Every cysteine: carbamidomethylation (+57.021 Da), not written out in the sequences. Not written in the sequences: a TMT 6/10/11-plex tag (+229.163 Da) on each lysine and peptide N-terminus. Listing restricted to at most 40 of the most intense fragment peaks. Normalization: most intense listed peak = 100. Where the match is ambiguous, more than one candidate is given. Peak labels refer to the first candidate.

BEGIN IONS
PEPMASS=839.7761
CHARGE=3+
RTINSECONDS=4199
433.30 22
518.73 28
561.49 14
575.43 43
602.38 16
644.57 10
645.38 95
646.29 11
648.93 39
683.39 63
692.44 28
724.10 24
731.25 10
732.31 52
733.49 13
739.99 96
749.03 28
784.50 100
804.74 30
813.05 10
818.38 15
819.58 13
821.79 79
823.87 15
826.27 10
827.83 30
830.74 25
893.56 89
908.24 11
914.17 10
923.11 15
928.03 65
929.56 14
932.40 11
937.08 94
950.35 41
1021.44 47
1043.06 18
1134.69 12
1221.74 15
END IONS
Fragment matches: [(433.30, "y2+"), (645.38, "y4+"), (732.31, "y5+"), (950.35, "y6+"), (1021.44, "y7+"), (1134.69, "y8+"), (1221.74, "y9+"), (518.73, "b7++"), (575.43, "b8++"), (648.93, "b9++"), (692.44, "b10++"), (749.03, "b11++"), (784.50, "b12++"), (893.56, "b13++"), (937.08, "b14++"), (1043.06, "b16++"), (932.40, "y6-H2O+"), (602.38, "y9-H2O++"), (739.99, "b11-H2O++"), (928.03, "b14-H2O++"), (683.39, "y16+++ or b10-H2O++"), (646.29, "y4+ 13C"), (733.49, "y5+ 13C")]
Sequence: LQGHQDQIFSLAW[Dioxidation]SPDGK - high
PTMs: dioxidation on W13 | Molecular formula: C107[13C]8H175N27[15N]2O34 | Precursor mass error: -0.0 ppm | Cleavages seen: 9 of 17 | Observed mass: 2516.306 Da | Residues whose order the peaks leave open: L1-Q7, P15-D16, G17-K18

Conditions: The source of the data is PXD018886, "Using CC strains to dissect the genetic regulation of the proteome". The analysed material came from Mus musculus. The sample: material: liver; strain: Collaborative Cross inbred strains (mixed); mixed: 10 Collaborative Cross mice of both sexes plus pooled reference channel. Protease for the digest: trypsin. Mass spectrometer: Orbitrap Fusion Lumos. Fragmentation method: CID. Fragment masses are of low resolution, good to about 0.5 m/z.